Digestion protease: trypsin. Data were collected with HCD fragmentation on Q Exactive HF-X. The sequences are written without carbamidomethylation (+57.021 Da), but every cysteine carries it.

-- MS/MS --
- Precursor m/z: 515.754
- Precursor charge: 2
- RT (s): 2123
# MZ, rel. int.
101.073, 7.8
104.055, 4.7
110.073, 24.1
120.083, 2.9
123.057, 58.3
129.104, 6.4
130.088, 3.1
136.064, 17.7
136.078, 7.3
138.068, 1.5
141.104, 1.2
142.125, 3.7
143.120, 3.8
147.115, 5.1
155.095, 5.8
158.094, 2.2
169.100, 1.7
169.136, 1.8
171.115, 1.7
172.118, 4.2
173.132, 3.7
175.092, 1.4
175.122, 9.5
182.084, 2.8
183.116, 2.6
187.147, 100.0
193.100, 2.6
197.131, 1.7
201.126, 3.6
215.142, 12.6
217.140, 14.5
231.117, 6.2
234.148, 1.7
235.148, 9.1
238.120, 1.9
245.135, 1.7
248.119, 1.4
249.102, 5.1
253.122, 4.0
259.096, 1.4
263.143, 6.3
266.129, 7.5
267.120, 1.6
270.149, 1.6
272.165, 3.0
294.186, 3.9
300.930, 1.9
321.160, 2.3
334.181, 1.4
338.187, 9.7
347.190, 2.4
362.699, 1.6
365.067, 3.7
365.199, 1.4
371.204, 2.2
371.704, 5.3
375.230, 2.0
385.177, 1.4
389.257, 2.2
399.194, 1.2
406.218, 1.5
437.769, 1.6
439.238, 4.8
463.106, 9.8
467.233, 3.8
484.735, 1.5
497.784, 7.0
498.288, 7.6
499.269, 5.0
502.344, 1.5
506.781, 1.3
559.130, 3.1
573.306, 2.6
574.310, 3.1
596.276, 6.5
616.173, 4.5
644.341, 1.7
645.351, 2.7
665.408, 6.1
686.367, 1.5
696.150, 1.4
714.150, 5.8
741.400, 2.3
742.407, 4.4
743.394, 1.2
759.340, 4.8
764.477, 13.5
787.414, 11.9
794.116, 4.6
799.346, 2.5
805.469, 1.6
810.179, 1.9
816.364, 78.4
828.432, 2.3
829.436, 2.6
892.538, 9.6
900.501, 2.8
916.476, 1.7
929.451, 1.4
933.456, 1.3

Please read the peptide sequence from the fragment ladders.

Precursor m/z 515.754 at 2+ works out to 1029.493 Da neutral mass.

y ladder, read from the C-terminal end, beginning with water plus a proton (19.018):
y1 175.122: +156.104 = R
y2 338.187: +163.065 = Y
y3 467.233: +129.046 = E
y4 596.276: +129.043 = E
y5 759.340: +163.064 = Y
y6 816.364: +57.024 = G
y7 929.451: +113.087 = L/I
MH+ - last y ion: 101.05 = T

Reading from the N-terminal end, the b series starts at a proton (1.007):
b2 215.142: +214.135 = possibly L/I + T
b3 272.165: +57.023 = G

We match the spectrum to TIGYEEYR, calculated mass 1029.477 Da. Caveat: nothing in these steps tells L from I.

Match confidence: almost certain, 99%
Assignments: a2 187.147; y6 816.364; b2 215.142; y2 338.187; y1 175.122; imm Y 136.078; y4 596.276; y5 759.340; y3 467.233; b3 272.165; y2-NH3 321.160; y1-NH3 158.094; b2-H2O 197.131; int IGY 334.181; y7 929.451
Apparently also in the isolation window: HQVYILTR/2 at m/z 515.30, with b2 266.129; b3 365.199; y3 389.257; y4 502.344; y5 665.408; y6 764.477; y7 892.538